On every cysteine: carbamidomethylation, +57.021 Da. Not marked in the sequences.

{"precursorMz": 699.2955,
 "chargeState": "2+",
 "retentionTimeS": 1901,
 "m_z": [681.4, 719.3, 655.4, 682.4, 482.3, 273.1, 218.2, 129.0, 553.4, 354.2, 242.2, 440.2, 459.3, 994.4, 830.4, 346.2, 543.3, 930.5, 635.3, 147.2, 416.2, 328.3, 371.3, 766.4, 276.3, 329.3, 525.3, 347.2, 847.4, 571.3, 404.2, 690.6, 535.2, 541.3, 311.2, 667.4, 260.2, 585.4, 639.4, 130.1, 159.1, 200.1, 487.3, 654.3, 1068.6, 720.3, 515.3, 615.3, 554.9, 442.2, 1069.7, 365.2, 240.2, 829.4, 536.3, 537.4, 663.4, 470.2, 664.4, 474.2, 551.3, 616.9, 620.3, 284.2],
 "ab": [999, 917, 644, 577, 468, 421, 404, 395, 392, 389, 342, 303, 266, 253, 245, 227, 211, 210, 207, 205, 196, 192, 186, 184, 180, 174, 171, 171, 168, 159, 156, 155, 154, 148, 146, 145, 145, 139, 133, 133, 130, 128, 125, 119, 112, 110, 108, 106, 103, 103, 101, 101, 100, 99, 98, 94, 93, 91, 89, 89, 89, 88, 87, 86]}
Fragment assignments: 147.2 y_1; 276.3 y_2; 719.3 y_6; 847.4 y_7; 994.4 y_8; 620.3 y_10^2; 159.1 b_2; 273.1 b_3; 404.2 b_4; 551.3 b_5; 129.0 y_1-H2O; 690.6 parent-H2O^2; 720.3 y_6 isotope
Top hit: TGNMM[Oxidation]QPQM[Oxidation]AEK (confident, 99%)
Modifications: oxidation on M5 and oxidation on M9
Calculated monoisotopic mass: 1396.5785 Da
Mass error: -1.5 ppm
Bonds covered: 7 of 11
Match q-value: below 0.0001
Observed mass: 1396.576 Da

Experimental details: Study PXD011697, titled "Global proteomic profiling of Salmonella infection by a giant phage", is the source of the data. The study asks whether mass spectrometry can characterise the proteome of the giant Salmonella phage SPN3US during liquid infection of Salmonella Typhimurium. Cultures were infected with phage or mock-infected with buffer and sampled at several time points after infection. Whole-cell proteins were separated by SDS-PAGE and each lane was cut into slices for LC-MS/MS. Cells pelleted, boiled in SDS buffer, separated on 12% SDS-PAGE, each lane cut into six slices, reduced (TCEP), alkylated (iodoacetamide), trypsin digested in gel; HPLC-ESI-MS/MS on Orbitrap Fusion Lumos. Conditions of this sample: organism: Salmonella enterica serovar Typhimurium; material: cells; medium: M9CA medium with glucose. The digestion used trypsin. Source instrument: Orbitrap Fusion Lumos. Fragments were measured at unit resolution, so match them within 0.5 m/z.